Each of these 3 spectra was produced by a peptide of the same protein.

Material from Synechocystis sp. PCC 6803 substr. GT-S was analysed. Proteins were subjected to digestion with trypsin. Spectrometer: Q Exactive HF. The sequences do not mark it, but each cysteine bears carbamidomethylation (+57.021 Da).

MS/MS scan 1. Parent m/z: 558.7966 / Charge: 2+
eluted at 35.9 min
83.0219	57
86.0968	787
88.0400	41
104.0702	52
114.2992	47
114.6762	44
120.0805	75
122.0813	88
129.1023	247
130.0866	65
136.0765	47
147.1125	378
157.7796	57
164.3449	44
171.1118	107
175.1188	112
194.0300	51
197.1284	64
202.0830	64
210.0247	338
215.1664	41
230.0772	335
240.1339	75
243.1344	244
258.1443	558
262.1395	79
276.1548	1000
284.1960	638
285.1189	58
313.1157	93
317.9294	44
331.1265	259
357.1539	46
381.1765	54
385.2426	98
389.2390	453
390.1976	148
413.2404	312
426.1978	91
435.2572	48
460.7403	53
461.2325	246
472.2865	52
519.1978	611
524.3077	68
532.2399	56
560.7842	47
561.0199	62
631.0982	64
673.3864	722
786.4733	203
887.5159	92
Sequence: DNTILVAGADK [very high, 99%]
Labelled peaks: imm. L/I = 86.0968; a1 = 88.0400; y1-H2O = 129.1023; y1-NH3 = 130.0866; y1 = 147.1125; a2 = 202.0830; b2 = 230.0772; y2 = 262.1395; internal LVA = 284.1960; b3-H2O = 313.1157; b3 = 331.1265; y4 = 390.1976; b4-H2O = 426.1978; y9-H2O²⁺ = 435.2572; y5 = 461.2325; y7 = 673.3864; y8 = 786.4733; y9 = 887.5159

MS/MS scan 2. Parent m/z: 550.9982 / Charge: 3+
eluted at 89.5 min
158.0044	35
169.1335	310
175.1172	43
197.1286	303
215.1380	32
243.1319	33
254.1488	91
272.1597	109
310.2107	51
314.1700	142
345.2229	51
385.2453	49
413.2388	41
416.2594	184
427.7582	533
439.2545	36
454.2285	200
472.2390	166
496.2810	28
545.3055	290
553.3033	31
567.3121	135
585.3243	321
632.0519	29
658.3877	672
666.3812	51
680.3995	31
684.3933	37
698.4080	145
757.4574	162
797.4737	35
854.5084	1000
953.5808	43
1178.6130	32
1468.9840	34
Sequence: ISAIAELVPVLEAVAR [very high, 99%]
Labelled peaks: internal VP-CO = 169.1335; y1 = 175.1172; internal VP = 197.1286; internal EL-CO = 215.1380; internal EL = 243.1319; b3-H2O = 254.1488; b3 = 272.1597; internal LVP = 310.2107; internal IAE = 314.1700; y3 = 345.2229; b4 = 385.2453; internal AELV = 413.2388; y4 = 416.2594; y8²⁺ = 427.7582; internal ELVP = 439.2545; y5 = 545.3055; b6-H2O = 567.3121; b6 = 585.3243; y6 = 658.3877; b7-H2O = 680.3995; b7 = 698.4080; y7 = 757.4574; b8 = 797.4737; y8 = 854.5084; y9 = 953.5808

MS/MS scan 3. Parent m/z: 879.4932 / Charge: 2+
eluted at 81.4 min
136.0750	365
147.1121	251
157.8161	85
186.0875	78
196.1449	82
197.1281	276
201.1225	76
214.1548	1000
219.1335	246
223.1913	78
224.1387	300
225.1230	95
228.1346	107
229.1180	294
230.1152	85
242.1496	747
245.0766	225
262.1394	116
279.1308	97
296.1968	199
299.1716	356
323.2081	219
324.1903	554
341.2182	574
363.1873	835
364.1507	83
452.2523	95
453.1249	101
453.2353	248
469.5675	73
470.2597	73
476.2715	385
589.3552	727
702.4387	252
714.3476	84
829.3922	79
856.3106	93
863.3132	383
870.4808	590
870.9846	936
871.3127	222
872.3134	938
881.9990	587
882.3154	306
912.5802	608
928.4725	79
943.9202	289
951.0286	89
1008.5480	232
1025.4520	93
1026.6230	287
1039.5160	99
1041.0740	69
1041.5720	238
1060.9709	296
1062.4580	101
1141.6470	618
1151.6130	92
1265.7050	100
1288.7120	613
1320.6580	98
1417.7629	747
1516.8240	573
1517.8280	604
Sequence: QLVEFDNPLILITDK [high, 90%]
Labelled peaks: y1 = 147.1121; internal VE-CO = 201.1225; a2 = 214.1548; b2-H2O = 224.1387; b2-NH3 = 225.1230; internal VE = 229.1180; b2 = 242.1496; y2 = 262.1394; b3-H2O = 323.2081; b3-NH3 = 324.1903; b3 = 341.2182; y3 = 363.1873; b4-H2O = 452.2523; b4-NH3 = 453.2353; b4 = 470.2597; y4 = 476.2715; y5 = 589.3552; y6 = 702.4387; b6-H2O = 714.3476; precursor-H2O²⁺ = 870.4808; precursor-H2O²⁺ iso1 = 870.9846; y8 = 912.5802; y9 = 1026.6230; b9-NH3 = 1039.5160; y10 = 1141.6470; b10-H2O = 1151.6130; y11 = 1288.7120; y12 = 1417.7629; y13 = 1516.8240; y13 iso1 = 1517.8280

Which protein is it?
Chaperonin GroEL 2 (groEL2, P22034).

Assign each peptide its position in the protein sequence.
QLVEFDNPLILITDK (209-223), ISAIAELVPVLEAVAR (225-240), DNTILVAGADK (326-336).

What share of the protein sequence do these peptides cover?
They account for 42 of the protein's 552 residues (8%).